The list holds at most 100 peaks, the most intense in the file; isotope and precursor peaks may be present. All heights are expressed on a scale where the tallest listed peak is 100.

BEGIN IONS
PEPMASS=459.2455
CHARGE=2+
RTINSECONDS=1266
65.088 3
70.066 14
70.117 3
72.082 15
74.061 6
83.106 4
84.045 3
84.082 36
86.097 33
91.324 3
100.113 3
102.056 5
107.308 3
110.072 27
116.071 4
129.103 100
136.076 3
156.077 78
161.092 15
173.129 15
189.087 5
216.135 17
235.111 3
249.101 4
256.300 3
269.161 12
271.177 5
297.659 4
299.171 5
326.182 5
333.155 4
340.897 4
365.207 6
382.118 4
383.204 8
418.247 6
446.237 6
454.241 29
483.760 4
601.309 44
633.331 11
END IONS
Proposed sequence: TSKFAGGLH - 99%
Chemical formula: C41H64N12O12
Theoretical neutral mass: 916.4767 Da
Explained intensity: 60%
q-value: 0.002
Source protein: Neuroblast differentiation-associated protein AHNAK (AHNAK, Q09666)
Neutral mass: 916.476 Da
Residues the ladder does not order: T1-S2
Interpreted peaks: a1 = 74.061, imm K-17 = 84.082, imm L/I = 86.097, imm H = 110.072, y1 = 156.077, a2 = 161.092, b2 = 189.087, internal-SK = 216.135, y2 = 269.161, b3-18 = 299.171, y3 = 326.182, internal-FAGG = 333.155, y7^2 = 365.207, y4 = 383.204, b4-18 = 446.237, y5 = 454.241, y6 = 601.309

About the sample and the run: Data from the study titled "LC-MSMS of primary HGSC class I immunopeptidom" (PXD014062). The sample analysed here came from Homo sapiens. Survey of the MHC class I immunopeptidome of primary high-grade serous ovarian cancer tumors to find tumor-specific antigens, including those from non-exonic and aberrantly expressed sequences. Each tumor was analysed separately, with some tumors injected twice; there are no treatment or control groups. The sample: material: ovarian tumor tissue; clinical group: high-grade serous ovarian carcinoma; extract: MHC class I immunoprecipitated peptides (W6/32). No protease was added before measurement. Instrument of acquisition: Q Exactive HF.